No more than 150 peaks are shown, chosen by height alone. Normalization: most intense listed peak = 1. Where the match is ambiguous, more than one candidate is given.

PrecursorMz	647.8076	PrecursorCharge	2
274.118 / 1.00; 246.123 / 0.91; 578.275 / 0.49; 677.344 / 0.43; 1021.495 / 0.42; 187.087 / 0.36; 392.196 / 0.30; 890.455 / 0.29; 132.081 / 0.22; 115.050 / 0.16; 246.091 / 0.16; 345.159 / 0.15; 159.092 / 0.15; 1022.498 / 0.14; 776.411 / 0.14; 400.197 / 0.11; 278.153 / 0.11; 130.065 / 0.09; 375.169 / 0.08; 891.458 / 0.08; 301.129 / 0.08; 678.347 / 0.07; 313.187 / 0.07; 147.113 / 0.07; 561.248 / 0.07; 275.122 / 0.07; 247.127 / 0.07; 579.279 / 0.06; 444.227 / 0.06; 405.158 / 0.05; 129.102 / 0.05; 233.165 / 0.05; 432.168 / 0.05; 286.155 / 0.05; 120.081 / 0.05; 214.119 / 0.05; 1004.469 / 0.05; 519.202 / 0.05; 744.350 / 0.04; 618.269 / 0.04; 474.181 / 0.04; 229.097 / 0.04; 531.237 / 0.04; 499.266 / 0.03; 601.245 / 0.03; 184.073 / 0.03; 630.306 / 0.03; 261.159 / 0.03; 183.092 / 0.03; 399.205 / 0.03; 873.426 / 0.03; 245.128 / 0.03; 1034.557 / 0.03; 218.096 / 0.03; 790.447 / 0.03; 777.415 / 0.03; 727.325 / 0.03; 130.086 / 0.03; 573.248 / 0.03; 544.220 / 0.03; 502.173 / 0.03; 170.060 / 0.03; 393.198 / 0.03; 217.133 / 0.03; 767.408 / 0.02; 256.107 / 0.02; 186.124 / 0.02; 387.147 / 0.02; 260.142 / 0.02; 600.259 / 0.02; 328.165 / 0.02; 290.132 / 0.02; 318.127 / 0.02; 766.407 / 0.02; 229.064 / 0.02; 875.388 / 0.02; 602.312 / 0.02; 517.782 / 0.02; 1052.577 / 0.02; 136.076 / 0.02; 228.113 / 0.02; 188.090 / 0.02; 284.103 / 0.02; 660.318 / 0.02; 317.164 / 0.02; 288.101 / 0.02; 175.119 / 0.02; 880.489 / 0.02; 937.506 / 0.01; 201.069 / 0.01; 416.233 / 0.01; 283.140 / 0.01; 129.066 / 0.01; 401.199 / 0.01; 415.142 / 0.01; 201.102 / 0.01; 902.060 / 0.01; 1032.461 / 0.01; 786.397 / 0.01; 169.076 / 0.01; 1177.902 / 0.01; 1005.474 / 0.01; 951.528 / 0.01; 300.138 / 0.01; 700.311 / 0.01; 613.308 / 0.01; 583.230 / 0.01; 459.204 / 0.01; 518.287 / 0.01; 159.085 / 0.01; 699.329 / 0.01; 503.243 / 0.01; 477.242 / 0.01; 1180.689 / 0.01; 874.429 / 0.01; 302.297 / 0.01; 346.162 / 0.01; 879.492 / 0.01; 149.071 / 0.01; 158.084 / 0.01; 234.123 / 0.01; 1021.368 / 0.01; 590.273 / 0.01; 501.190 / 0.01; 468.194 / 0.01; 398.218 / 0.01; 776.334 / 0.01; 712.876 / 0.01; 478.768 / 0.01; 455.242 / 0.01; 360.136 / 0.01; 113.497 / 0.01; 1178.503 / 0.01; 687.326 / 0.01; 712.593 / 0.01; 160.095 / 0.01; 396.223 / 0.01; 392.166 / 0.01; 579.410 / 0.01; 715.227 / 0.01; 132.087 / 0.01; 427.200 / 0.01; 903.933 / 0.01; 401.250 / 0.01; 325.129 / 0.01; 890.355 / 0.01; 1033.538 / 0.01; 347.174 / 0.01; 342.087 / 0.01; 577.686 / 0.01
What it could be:
#1 SWMNVVWNMK - 0.99
Formula: C59H87N15O14S2; Monoisotopic mass: 1293.5998 Da; Precursor mass error: +0.6 ppm; Share of listed intensity explained: 74%; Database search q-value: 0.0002; Residues the ladder does not order: S1-W2
Peak annotations: 274.118 -> b2, 246.123 -> a2, 578.275 -> y4, 677.344 -> y5, 1021.495 -> y8, 392.196 -> y3, 890.455 -> y7, 246.091 -> int MN, 345.159 -> int MNV, 159.092 -> Imm-W, 1022.498 -> y8 isotope, 776.411 -> y6, 400.197 -> int VWN, 278.153 -> y2, 375.169 -> y3-NH3, 891.458 -> y7 isotope, 301.129 -> int WN, 678.347 -> y5 isotope, 313.187 -> int NVV, 147.113 -> y1, 561.248 -> y4-NH3, 275.122 -> b2 isotope, 247.127 -> a2 isotope, 579.279 -> y4 isotope, 444.227 -> int MNVV, 405.158 -> b3, 129.102 -> y1-H2O, 432.168 -> int WMN, 286.155 -> int VW, 214.119 -> int NV, 1004.469 -> y8-NH3, 519.202 -> b4, 618.269 -> b5, 531.237 -> int WMNV, 499.266 -> int NVVW, 601.245 -> b5-NH3, 873.426 -> y7-NH3, 218.096 -> int MN-CO, 777.415 -> y6 isotope, 130.086 -> y1-NH3, 502.173 -> b4-NH3, 393.198 -> y3 isotope, 256.107 -> b2-H2O, 186.124 -> int NV-CO, 387.147 -> b3-H2O, 260.142 -> y2-H2O, 600.259 -> b5-H2O, 290.132 -> int WM-CO, 318.127 -> int WM, 660.318 -> y5-NH3, 401.199 -> int VWN isotope, 1005.474 -> y8-NH3 isotope, 700.311 -> b6-NH3, 699.329 -> b6-H2O, 874.429 -> y7-NH3 isotope, 346.162 -> int MNV isotope, 590.273 -> a5, 501.190 -> b4-H2O, 160.095 -> Imm-W isotope

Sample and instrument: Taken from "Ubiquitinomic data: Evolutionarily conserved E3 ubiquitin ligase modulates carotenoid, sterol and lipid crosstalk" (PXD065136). The origin of the sample is Phaffia rhodozyma. Recorded for this sample: strain: CBS 6938; genotype: wild type; material: cells; time: 12 h culture; extract: K-ε-GG ubiquitin remnant peptide enrichment. Protease used: trypsin. For these measurements the instrument was Q Exactive HF-X and fragmentation was done by HCD.